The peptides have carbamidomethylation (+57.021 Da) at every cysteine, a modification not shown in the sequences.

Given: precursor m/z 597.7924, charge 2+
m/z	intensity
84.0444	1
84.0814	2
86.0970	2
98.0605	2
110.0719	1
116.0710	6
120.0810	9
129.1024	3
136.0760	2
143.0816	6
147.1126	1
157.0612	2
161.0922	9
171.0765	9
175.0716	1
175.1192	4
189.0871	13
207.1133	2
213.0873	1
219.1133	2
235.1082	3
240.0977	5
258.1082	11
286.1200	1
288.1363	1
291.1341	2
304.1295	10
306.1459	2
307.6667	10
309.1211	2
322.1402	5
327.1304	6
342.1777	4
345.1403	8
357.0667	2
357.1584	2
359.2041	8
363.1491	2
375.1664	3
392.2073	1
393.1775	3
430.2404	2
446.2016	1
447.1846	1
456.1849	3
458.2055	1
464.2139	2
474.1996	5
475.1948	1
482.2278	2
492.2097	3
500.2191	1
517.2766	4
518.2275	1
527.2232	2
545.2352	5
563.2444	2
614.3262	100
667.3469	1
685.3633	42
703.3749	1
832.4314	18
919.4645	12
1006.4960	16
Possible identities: {"STSSFAPSAPSR": 0.99}
Monoisotopic mass: 1193.5677 Da; Precursor mass error: +2.2 ppm; Cleavages seen: 9 of 11; Source protein: LD19715p (TwdlF, Q9VMZ5); Observed mass: 1193.570 Da
Labelled peaks: F immonium at 120.08, int SS-H2O at 157.06, a2 at 161.09, b2-H2O at 171.08, int SS at 175.07, y1 at 175.12, b2 at 189.09, int SF-CO at 207.11, int FA at 219.11, int SF at 235.11, b3-H2O at 258.11, int SFA-H2O at 288.14, int SSF-H2O at 304.13, int SFA at 306.15, y6++ at 307.67, int SSF at 322.14, y3-NH3 at 342.18, b4-H2O at 345.14, y3 at 359.20, b4 at 363.15, int SSFA at 393.18, y4 at 430.24, b5-H2O at 492.21, y5 at 517.28, b6-H2O at 563.24, y6 at 614.33, y7-H2O at 667.35, y7 at 685.36, y8 at 832.43, y9 at 919.46, y10 at 1006.50

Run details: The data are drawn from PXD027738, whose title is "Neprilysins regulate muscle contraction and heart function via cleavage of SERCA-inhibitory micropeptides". Sampled organism(s): Drosophila melanogaster. Larval homogenates in DDM lysis buffer; anti-GFP MicroBead pull-down; on-column reduction, alkylation and trypsin/LysC digestion; nano-RP C18 LC, 60 min gradient; Q Exactive Plus Orbitrap with HCD; label-free quantification. Conditions of this sample: material: third instar larvae; genotype: mef2-Gal4 > UAS-Nep4A::roGFP (muscle overexpression of GFP-tagged Nep4); treatment: bait: Nep4A::roGFP; extract: anti-GFP pull-down, on-bead tryptic digest. The proteins had been digested by trypsin.